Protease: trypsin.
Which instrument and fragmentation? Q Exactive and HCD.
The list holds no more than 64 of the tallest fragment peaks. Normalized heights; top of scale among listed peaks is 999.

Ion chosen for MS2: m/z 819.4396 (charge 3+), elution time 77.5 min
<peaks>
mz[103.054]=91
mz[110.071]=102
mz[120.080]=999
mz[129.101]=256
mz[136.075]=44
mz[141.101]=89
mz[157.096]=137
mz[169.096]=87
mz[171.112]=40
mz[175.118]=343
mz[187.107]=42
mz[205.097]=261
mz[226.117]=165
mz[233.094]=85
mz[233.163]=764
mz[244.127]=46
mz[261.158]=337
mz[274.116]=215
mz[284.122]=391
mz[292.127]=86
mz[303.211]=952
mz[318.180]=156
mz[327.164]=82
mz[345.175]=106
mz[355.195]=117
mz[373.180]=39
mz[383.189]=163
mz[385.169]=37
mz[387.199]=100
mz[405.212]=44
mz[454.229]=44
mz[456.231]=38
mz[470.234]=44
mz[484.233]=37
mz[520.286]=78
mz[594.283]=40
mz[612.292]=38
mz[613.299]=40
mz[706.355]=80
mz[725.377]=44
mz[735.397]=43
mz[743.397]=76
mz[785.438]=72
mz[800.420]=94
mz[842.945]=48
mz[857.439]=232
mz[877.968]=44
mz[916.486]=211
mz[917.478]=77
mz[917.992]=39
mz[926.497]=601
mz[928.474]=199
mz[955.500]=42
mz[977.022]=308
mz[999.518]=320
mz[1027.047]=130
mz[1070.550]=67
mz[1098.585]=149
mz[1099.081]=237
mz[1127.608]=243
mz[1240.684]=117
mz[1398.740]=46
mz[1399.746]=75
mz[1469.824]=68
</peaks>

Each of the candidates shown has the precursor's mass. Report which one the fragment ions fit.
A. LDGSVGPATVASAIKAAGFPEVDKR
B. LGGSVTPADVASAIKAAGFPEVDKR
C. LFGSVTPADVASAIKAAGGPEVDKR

Candidate C. Matches (b and y ions) = 3 for A, 4 for B and 17 for C.

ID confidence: secure
Fragment matches:
  120.080 immonium F
  303.211 y2
  233.163 a2
  926.497 y19++
  284.122 int PAD
  175.118 y1
  261.158 b2
  999.518 y10
  977.022 y20++
  205.097 int FG
  1127.608 y11
  1099.081 y23++ 13C
  857.439 y8
  274.116 int FGS-H2O
  928.474 y9
  383.189 int PADV
  318.180 b3
  1098.585 y23++
  1240.684 y12
  345.175 int GSVT
  387.199 b4-H2O
  800.420 y7
  141.101 int PA-CO
  169.096 int PA
  292.127 int FGS
  917.478 y19-H2O++
  743.397 y6
  1399.746 y14 13C
  244.127 int DK
  1398.740 y14
  454.229 int PADVA
  405.212 b4
  877.968 y18++
  725.377 y6-H2O
  735.397 y15++
  187.107 int SV
  171.112 int VA
  917.992 y19-NH3++
  456.231 y9-NH3++
  385.169 int TPAD